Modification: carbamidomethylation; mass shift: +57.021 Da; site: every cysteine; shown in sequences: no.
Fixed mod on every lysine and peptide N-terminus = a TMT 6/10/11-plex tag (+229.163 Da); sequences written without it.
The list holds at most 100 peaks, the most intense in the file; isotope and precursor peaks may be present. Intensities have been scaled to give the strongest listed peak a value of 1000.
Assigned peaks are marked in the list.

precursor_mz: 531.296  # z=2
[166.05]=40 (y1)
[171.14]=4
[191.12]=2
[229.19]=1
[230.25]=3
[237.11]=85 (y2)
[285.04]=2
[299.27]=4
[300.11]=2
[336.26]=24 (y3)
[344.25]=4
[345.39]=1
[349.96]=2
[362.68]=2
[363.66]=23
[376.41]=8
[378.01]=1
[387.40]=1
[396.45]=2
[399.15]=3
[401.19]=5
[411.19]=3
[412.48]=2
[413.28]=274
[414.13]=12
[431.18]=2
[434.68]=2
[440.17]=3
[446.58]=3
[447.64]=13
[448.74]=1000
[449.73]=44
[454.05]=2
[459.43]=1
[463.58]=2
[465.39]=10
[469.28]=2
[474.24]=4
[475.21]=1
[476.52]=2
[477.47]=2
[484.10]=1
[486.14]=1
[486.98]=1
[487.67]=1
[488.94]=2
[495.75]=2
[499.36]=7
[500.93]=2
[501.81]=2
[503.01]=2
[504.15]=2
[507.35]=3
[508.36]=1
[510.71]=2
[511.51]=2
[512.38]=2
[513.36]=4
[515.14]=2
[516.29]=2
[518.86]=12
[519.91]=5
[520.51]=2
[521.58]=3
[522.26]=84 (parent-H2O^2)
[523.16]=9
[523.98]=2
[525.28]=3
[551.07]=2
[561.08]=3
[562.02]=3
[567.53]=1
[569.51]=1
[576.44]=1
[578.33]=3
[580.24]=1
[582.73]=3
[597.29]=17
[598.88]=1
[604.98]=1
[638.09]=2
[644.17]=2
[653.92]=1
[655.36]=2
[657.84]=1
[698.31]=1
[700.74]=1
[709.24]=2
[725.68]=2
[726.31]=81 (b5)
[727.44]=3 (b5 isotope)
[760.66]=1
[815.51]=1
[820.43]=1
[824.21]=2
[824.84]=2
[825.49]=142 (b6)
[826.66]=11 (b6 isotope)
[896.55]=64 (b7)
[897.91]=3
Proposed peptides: {"NGPVEVAF": 0.99}
Calculated monoisotopic mass: 1060.5756 Da
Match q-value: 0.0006
Precursor neutral mass: 1060.577 Da
Peptide ends: one end was not made by the enzyme
Stretches of unproven order: N1-E5

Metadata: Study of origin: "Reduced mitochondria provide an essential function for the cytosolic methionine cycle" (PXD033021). The analysed material came from Paratrimastix pyriformis. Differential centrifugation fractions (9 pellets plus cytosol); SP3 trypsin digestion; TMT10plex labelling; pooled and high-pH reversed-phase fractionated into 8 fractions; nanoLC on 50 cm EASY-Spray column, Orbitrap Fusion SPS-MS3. Conditions of this sample: material: cells; tmt channels: differential centrifugation subcellular fractions (LOPIT). Digestion protease: trypsin. How were the spectra acquired? On Orbitrap Fusion, using CID. MS2 resolution: low (0.5 m/z tolerance).